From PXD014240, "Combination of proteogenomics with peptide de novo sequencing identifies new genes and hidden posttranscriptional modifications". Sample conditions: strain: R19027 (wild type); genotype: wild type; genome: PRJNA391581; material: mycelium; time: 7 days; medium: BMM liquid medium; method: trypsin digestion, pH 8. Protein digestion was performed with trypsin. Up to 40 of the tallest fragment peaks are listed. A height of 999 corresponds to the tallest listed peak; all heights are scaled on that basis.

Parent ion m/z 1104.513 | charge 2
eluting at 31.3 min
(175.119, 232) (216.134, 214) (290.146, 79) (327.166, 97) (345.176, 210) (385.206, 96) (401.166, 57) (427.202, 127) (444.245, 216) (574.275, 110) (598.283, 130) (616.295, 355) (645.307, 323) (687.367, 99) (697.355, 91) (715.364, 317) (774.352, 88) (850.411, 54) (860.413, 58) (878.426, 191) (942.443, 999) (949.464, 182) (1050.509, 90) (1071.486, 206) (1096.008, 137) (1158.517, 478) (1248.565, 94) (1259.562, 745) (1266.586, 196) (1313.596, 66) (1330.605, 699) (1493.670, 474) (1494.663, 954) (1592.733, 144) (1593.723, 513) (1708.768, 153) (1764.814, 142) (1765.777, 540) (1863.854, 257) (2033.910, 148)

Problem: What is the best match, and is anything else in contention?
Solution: SKEVGDVYATSEPAEAFHDR - firm, 99%

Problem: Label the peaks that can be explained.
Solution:
175.119,y1
216.134,b2
290.146,y2
327.166,b3-H2O
345.176,b3
401.166,int EVGD
427.202,y3
444.245,b4
574.275,y4
598.283,b6-H2O
616.295,b6
645.307,y5
687.367,a7
697.355,b7-H2O
715.364,b7
774.352,y6
860.413,b8-H2O
878.426,b8
942.443,y8
949.464,b9
1050.509,b10
1071.486,y9
1096.008,parent-NH3++
1158.517,y10
1248.565,b12-H2O
1259.562,y11
1266.586,b12
1330.605,y12
1493.670,y13
1592.733,y14
1863.854,y17
2033.910,b19

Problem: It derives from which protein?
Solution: PCI domain-containing protein (SMACR_03664, A0A8S9A1V5), residues 475 to 494.

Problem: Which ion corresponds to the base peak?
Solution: The identity of the m/z 942.443 peak is y8: the last 8 residues (PAEAFHDR), charge 1+.

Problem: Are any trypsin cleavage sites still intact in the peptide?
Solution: Total missed: 1 (after K2).

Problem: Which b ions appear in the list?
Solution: b2, b3, b4, b6, b7, b8, b9, b10, b12 and b19.